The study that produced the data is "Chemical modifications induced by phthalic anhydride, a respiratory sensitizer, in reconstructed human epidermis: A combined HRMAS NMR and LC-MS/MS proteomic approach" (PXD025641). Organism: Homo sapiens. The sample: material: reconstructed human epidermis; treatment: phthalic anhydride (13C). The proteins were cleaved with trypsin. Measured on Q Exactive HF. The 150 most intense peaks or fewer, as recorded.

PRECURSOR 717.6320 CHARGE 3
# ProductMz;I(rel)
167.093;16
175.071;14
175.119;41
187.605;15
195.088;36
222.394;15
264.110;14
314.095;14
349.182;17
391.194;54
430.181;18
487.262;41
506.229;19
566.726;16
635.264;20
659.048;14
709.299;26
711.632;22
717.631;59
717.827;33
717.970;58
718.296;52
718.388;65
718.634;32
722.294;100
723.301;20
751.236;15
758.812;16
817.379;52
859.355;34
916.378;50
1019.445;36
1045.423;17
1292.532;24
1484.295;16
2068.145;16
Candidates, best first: {"RGSSVSQDSDSEGHSEDSER": 0.99}
Modifications: none | Elemental formula: C80H127N29O41 | Matched intensity: 67% | Bonds covered: 10 of 19 | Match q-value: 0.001 | Species: Homo sapiens | Observed mass: 2149.874 Da | Stretches of unproven order: R1-V5, S6-D8, S9-D10, E16-D17, S18-E19
Peak assignments:
175.119	y(1)
391.194	y(3)
635.264	y(5)
722.294	y(6)
859.355	y(7)
430.181	y(7)(2+)
916.378	y(8)
1045.423	y(9)
566.726	y(10)(2+)
487.262	b(5)
817.379	b(8)
1019.445	b(10)
1292.532	b(13)
758.812	b(15)(2+)
711.632	precursor-H2O(3+)
717.631	precursor(3+)
167.093	GH-CO internal
175.071	SS internal
195.088	GH internal
717.970	precursor(3+) iso1
723.301	y(6) iso1